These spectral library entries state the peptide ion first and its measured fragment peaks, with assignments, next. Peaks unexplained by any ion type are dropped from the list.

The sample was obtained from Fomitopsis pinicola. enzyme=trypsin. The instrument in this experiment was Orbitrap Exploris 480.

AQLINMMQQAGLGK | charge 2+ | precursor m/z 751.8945
129.103 (13%)(y1-H2O) 183.077 (16%)(b2-NH3) 200.103 (100%)(b2) 204.134 (14%)(y2) 313.188 (38%)(b3) 374.239 (12%)(y4) 445.276 (12%)(y5) 556.306 (9%)(y6-NH3)
963.474 (10%)(y9) 1060.488 (7%)(y10-NH3) 1077.516 (40%)(y10) 1190.601 (23%)(y11)
Match probability: 0.99